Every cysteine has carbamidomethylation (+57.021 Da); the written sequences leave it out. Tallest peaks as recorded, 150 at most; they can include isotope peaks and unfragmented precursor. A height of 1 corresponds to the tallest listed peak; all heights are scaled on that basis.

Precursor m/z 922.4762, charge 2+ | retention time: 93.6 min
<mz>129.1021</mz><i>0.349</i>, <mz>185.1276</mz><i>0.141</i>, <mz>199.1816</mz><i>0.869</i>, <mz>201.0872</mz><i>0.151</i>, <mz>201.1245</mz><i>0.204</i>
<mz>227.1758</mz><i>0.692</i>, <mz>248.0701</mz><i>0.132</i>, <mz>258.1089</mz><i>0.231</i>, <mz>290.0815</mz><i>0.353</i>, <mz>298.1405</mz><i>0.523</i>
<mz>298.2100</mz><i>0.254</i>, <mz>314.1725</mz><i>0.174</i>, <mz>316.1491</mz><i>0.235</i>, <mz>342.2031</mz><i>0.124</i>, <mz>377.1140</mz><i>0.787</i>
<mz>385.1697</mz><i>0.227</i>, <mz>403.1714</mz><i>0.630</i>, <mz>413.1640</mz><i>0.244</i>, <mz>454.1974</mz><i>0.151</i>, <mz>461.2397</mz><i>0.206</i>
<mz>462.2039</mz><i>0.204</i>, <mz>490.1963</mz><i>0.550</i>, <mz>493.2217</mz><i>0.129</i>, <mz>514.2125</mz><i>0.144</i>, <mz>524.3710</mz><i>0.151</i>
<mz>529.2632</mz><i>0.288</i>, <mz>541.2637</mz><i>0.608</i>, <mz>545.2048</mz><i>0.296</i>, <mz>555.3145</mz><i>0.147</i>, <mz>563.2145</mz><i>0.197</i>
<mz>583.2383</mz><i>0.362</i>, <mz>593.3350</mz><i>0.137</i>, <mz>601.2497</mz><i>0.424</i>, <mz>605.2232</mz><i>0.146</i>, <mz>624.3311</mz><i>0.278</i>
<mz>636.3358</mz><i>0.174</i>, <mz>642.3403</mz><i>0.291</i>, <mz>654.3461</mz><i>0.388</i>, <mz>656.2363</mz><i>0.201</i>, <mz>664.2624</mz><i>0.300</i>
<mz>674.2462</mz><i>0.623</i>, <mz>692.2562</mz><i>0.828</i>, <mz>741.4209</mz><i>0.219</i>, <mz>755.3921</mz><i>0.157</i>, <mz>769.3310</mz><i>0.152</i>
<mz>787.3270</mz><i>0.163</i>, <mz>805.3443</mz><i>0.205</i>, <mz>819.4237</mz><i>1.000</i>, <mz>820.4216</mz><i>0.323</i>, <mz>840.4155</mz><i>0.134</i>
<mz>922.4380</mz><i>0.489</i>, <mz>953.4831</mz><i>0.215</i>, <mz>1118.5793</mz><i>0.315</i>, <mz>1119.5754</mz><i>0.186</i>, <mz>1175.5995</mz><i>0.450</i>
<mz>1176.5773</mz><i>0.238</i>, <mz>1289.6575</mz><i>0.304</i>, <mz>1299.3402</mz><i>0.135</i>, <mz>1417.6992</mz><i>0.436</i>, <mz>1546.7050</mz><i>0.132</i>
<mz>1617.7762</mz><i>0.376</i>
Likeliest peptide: IIAEGANGPTTPEADKIF
P(correct): 90%
Modifications: none
Formula: C82H130N20O28
Monoisotopic mass: 1842.9363 Da
Bonds covered: 8 of 17
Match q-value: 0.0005
Protein: Glutamate dehydrogenase 1, mitochondrial (glud1a, Q6NZ29)
Neutral mass: 1842.938 Da
Peptide ends: one end was not made by the enzyme
Identified fragments: 199.1816 -> a2 | 227.1758 -> b2 | 258.1089 -> int AEG | 298.1405 -> int PEA | 298.2100 -> b3 | 314.1725 -> int IAE | 541.2637 -> int PEADK | 555.3145 -> b6 | 593.3350 -> y5 | 654.3461 -> int PEADKI | 819.4237 -> y7 | 820.4216 -> y7 isotope | 1118.5793 -> y10 | 1119.5754 -> y10 isotope | 1175.5995 -> y11 | 1289.6575 -> y12 | 1417.6992 -> y14 | 1617.7762 -> y16

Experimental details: The biological source of the sample is Danio rerio. Experimental condition: material: gut; genotype: wild type. Proteolysis: trypsin. MS2 spectra: HCD, acquired on Orbitrap Exploris 480.